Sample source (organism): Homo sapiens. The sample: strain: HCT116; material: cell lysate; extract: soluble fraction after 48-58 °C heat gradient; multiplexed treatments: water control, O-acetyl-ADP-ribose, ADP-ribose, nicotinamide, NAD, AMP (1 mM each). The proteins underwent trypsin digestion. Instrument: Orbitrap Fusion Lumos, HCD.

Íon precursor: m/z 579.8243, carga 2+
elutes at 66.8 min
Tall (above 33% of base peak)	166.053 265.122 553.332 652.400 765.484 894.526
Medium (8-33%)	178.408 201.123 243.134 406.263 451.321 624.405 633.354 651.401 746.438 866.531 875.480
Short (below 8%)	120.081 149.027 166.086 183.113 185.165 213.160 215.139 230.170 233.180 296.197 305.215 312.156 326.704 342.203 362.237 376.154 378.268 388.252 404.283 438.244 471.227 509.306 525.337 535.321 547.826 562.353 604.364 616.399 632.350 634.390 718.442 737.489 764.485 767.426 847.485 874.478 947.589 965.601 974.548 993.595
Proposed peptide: (tmtpro)-TFVLEVM(ox)
Confidence: firm, 99%
Not ruled out: none
Modified residues: a TMTpro tag on the N-terminus and oxidation on M7
Calculated mass: 1157.6327 Da
Share of listed intensity explained: 79%
Bonds covered: 6 of 6
Precursor neutral mass: 1157.634 Da
Residues whose order the peaks leave open: none
Annotated peaks: 652.400 = b3+, 166.053 = y1+, 894.526 = b5+, 765.484 = b4+, 553.332 = b2+, 265.122 = y2+, 624.405 = a3+, 406.263 = b1+, 201.123 = y2-CH4SO+, 866.531 = a5+, 243.134 = int(LE), 376.154 = y3-H2O+, 525.337 = a2+, 737.489 = a4+, 535.321 = b2-H2O+, 993.595 = b6+, 305.215 = cleaved tag, 965.601 = a6+, 378.268 = a1+, 213.160 = int(VL), 547.826 = parent-CH4SO++, 185.165 = int(VL-CO), 215.139 = int(LE-CO), 342.203 = int(VLE), 120.081 = F immonium, 634.390 = b3-H2O+